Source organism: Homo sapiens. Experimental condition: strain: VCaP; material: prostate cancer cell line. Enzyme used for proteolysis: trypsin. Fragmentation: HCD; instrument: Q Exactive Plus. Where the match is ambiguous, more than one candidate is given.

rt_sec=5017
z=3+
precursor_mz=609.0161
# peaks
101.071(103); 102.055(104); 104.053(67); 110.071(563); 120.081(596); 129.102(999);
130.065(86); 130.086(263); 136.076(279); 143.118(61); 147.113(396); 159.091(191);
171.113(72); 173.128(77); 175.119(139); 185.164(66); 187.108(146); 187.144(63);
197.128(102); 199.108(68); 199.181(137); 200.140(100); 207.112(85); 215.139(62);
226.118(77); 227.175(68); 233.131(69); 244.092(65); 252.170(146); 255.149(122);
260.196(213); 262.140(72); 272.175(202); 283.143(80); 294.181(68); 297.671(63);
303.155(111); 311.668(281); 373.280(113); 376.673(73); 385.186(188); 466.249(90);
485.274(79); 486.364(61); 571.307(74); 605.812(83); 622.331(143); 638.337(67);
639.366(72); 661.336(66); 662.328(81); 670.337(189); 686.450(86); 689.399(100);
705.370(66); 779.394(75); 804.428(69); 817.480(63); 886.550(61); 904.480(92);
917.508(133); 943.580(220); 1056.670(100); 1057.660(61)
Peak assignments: 102.055 imm E, 104.053 imm M, 110.071 imm H, 129.102 y(1)-H2O, 130.086 y(1)-NH3, 147.113 y(1), 187.144 y(3)^2, 226.118 b(2)-H2O, 244.092 internal DGA, 260.196 y(2), 283.143 b(3)-H2O, 303.155 b(6)-NH3^2, 311.668 b(6)^2, 373.280 y(3), 376.673 b(7)-NH3^2, 385.186 b(7)^2, 485.274 b(5), 486.364 y(4), 605.812 b(12)^2, 622.331 b(6), 661.336 b(13)-H2O^2, 670.337 b(13)^2, 686.450 y(6), 705.370 b(7)-CH4SO, 943.580 y(9), 1056.670 y(10)
Interpretation: KDGALHM[Oxidation]IGSLAEILLK
Match confidence: near certain
PTMs: oxidation on M7; Molecular formula: C81H141N21O24S; Precursor error: +4.7 ppm; Explained intensity: 53%; Backbone bonds with an ion: 10 of 16; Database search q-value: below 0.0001; Measured neutral mass: 1824.026 Da